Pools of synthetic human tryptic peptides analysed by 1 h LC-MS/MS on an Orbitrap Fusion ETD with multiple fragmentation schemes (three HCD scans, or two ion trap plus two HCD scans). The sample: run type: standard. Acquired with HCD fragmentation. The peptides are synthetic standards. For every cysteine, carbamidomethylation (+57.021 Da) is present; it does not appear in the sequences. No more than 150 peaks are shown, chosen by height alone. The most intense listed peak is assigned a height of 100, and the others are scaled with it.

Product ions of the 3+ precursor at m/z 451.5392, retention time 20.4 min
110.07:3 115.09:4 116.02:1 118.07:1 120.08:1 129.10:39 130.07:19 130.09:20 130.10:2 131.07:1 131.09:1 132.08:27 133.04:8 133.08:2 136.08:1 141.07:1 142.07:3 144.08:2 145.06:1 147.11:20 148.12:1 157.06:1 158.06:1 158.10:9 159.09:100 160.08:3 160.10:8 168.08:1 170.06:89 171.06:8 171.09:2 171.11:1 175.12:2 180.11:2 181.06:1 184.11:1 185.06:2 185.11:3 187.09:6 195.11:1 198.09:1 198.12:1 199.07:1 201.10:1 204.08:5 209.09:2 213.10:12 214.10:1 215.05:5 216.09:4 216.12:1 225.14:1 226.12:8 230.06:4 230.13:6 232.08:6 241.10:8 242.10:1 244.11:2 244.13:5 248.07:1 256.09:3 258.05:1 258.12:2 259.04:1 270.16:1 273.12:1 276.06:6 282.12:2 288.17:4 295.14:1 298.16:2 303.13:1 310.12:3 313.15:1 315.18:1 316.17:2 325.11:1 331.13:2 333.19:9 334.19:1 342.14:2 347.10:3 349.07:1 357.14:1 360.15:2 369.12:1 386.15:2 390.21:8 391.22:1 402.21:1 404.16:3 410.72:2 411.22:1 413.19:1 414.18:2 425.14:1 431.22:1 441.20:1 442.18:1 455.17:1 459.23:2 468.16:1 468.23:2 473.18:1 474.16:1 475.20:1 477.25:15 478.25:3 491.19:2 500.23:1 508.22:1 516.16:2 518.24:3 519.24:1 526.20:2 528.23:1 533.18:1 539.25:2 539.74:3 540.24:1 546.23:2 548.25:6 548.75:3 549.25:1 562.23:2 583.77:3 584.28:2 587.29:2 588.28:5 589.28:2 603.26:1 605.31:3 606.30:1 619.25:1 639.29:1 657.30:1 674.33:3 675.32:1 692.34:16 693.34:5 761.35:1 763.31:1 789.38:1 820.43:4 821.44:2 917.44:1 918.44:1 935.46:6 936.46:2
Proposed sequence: WACDKSQSGWK
Certainty: 0.99
Mods: only the fixed ones; Explained intensity: 54%; Bond coverage: 10 of 10; Order not fixed by the main ion series: none
Fragment annotation: y1-H2O 129.10, y1-NH3 130.09, y1-NH3 13C 131.09, Imm-C(cam) 133.04, internal SG 145.06, y1 147.11, y1 13C 148.12, Imm-W 159.09, Imm-W 13C 160.10, internal AC-CO 204.08, a2 230.13, internal AC 232.08, internal GW 244.11, internal DK 244.13, internal CD-CO 248.07, b2 258.12, internal QSG 273.12, internal CD 276.06, internal SQS 303.13, y2-H2O 315.18, y2-NH3 316.17, y2 333.19, y2 13C 334.19, internal ACD 347.10, internal SQSG 360.15, y3 390.21, y3 13C 391.22, y7-NH3^2 402.21, internal CDK 404.16, y7^2 410.72, y7^2 13C 411.22, y4-H2O 459.23, y8^2 468.23, internal ACDK 475.20, y4 477.25, y4 13C 478.25, internal CDKS 491.19, b4 533.18, y9-H2O^2 539.25, y9-NH3^2 539.74, y9-NH3^2 13C 540.24, y9^2 548.25, y9^2 13C 548.75, y9^2 13C2 549.25, y10^2 583.77, y5-H2O 587.29, y5-NH3 588.28, y5-NH3 13C 589.28, y5 605.31, y5 13C 606.30, y6-H2O 674.33, y6 692.34, y6 13C 693.34, y7 820.43, y7 13C 821.44, y8-H2O 917.44, y8-H2O 13C 918.44, y8 935.46, y8 13C 936.46